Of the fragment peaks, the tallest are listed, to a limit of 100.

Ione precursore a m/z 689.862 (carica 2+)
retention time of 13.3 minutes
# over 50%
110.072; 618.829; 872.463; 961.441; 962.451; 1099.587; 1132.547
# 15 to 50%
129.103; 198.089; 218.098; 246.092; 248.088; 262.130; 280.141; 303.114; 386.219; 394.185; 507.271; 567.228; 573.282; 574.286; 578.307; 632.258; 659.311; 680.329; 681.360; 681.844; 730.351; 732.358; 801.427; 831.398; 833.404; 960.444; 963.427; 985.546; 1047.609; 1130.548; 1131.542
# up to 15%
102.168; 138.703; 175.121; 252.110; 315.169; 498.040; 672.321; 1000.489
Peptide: AAHNIALAQEQGR
Estimated confidence: 0.90
Alternatives: -
Modifications: none | Formula: C57H95N21O19 | Share of listed intensity explained: 34% | Backbone bonds with an ion: 6 of 12 | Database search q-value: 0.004 | Observed mass: 1377.709 Da
Ions assigned: 872.463 y8, 618.829 y11(2+), 1099.587 y10, 110.072 H immonium, 394.185 b4, 507.271 b5, 985.546 y9, 280.141 b3, 801.427 y7, 681.360 precursor-17(2+), 578.307 b6, 262.130 b3-18, 175.121 y1

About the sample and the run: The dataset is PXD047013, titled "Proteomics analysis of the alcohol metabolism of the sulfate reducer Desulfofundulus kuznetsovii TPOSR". Biological source: Desulfofundulus sp. TPOSR. Sample details: strain: TPOSR (DSM 110707); genome: GCF_011393055.1; material: cells; treatment: lactate (20 mM) as electron donor; time: mid-exponential phase. The peptides result from digestion with trypsin. Instrument = Orbitrap Exploris 480; fragmentation = HCD.